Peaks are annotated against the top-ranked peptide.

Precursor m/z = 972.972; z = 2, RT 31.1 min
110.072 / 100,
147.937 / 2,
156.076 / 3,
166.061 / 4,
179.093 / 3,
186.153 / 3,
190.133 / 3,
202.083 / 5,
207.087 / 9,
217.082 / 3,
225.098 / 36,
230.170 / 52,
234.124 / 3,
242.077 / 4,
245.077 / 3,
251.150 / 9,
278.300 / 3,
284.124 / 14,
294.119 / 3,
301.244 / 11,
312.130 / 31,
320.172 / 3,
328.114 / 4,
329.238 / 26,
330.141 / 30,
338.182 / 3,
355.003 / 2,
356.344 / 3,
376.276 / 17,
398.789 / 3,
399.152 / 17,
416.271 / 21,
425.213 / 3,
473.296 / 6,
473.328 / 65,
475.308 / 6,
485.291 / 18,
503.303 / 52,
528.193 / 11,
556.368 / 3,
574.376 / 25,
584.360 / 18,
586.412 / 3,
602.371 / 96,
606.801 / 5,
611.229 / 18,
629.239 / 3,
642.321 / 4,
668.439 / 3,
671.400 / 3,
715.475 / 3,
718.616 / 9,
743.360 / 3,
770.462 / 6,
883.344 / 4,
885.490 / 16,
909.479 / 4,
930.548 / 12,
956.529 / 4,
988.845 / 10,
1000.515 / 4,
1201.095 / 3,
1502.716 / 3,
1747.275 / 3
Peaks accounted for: 330.141 y3 +HSS | 329.238 b1 +[TMT6plex]-V | 416.271 b2 +S | 503.303 b3 +S | 602.371 b4 +V | 770.462 b6 +PA | 885.490 b7 +D | 1000.515 b8 +D | 1502.716 b13 | 312.130 y3-H2O | 425.213 y4-H2O | 485.291 b3-H2O | 584.360 b4-H2O | 301.244 a1 | 475.308 a3 | 574.376 a4 | 202.083 int(NS) | 207.087 int(HS-H2O) | 217.082 int(DE-CO) | 225.098 int(HS) | 245.077 int(DE) | 251.150 int(IH) | 284.124 int(PAD) | 320.172 int(SIH-H2O) | 338.182 int(SIH) | 399.152 int(PADD) | 528.193 int(PADDE) | 629.239 int(PADDET) | 110.072 imm(H) | 230.170 cleaved tag
Top candidate: [TMT6plex]-VSSVPADDETANSIHSS (99%)
Modified residues: a TMT 6/10/11-plex tag on the N-terminus | Elemental formula: C77[13C]4H130N21[15N]O33 | Calculated monoisotopic mass: 1943.9275 Da | Share of listed intensity explained: 74% | Bonds covered: 9 of 16 | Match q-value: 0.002 | Protein's organism: Mus musculus | Measured neutral mass: 1943.929 Da | Order not shown by the fragments: P5-A6, E9-S13, H15-S17

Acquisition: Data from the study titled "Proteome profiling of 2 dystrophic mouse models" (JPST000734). The sample material stems from Mus musculus. Conditions of this sample: strain: C57BL/6 background; material: tibialis anterior muscle; health: mixed: healthy and Duchenne muscular dystrophy models; time: 80 weeks of age; multiplexed genotypes: wild type, mdx, mdx52 (3 mice each); fraction: IEF fraction 15. Proteolysis: trypsin. Fragment spectra were generated by HCD and measured on Q Exactive.